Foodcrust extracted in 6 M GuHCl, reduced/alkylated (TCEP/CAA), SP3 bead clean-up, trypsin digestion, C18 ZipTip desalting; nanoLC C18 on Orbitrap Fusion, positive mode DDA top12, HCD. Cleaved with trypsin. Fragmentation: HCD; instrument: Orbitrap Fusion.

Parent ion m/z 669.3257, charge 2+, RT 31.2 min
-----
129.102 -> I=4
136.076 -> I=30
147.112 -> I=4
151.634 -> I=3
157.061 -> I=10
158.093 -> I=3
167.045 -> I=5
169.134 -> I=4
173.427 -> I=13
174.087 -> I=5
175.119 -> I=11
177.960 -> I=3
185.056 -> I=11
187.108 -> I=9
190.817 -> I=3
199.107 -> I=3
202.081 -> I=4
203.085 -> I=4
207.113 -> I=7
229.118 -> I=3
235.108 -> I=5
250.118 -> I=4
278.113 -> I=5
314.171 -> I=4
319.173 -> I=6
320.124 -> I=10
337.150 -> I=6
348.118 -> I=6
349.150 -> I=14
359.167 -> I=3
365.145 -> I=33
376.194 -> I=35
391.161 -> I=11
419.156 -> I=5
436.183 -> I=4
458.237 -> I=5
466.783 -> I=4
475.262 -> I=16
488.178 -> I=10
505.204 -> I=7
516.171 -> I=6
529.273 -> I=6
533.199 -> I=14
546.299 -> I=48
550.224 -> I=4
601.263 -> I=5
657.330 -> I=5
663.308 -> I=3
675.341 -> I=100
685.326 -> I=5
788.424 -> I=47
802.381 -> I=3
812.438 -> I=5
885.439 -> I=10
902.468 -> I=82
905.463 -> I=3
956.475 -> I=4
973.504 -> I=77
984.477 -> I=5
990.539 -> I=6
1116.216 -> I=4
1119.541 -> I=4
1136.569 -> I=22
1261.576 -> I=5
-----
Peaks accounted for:
mz,ion
175.119,y1 +R
319.173,y3 +GS
376.194,y4 +G
475.262,y5 +V
546.299,y6 +A
675.341,y7 +E
788.424,y8 +I
902.468,y9 +N
973.504,y10 +A
1136.569,y11 +Y
202.081,b2 +SN
365.145,b3 +Y
436.183,b4 +A
550.224,b5 +N
663.308,b6 +I
158.093,y1-NH3
359.167,y4-NH3
458.237,y5-NH3
529.273,y6-NH3
657.330,y7-H2O
885.439,y9-NH3
956.475,y10-NH3
1119.541,y11-NH3
185.056,b2-NH3
348.118,b3-NH3
419.156,b4-NH3
533.199,b5-NH3
174.087,a2
337.150,a3
207.113,internal-YA-CO
235.108,internal-YA
250.118,internal-NY-CO
278.113,internal-NY
314.171,internal-IEA
349.150,internal-NYA
136.076,Y immonium
Best candidate: SNYANIEAVGGSR, 99%
Modified residues: none | Mass error: -0.2 ppm | Intensity explained: 81% | Bond coverage: 10 of 12 | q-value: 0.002 | Protein's organism: Beta vulgaris | Neutral mass: 1336.637 Da | Specificity: one end was not made by the enzyme | Order not fixed by the main ion series: S1-N2, G11-S12